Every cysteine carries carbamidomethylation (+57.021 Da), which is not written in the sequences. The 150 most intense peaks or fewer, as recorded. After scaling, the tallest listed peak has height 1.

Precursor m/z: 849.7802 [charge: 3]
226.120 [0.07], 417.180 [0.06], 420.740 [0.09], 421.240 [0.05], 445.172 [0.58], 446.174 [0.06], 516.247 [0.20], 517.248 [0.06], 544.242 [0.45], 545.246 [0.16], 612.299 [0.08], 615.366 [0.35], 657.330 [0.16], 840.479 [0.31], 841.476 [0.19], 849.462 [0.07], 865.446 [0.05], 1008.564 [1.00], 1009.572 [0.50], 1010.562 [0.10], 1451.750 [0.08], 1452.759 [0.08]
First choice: (-17.03)-QFADVLASPLAGGTDLPAPQPVFPR - strong
Modified residues: cyclisation to pyroglutamate on the N-terminus
Formula: C118H179N29O34
Theoretical neutral mass: 2546.3169 Da
Mass error: +0.7 ppm
Intensity explained: 94%
Bond coverage: 7 of 24
Species: Brucella abortus
Measured neutral mass: 2546.319 Da
Order taken from the database: Q1-D4, A7-A11, G12-L16, P17-A18, P19-Q20, P21-R25
Fragment matches: y5 at 615.37, y7 at 840.48, y7^2+ at 420.74, y9 at 1008.56, y14 at 1451.75, b4 at 445.17, b5 at 544.24, b6 at 657.33, a4 at 417.18, a5 at 516.25, int(PQ) at 226.12, y7^2+ iso1 at 421.24, b4 iso1 at 446.17, a5 iso1 at 517.25, b5 iso1 at 545.25, y7 iso1 at 841.48, y9 iso1 at 1009.57, y14 iso1 at 1452.76

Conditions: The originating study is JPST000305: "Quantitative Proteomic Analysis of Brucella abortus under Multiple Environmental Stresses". The material is from Brucella abortus. Conditions of this sample: strain: 104-M; material: cells. Proteins were cut into peptides with trypsin. The spectra were recorded on Q Exactive.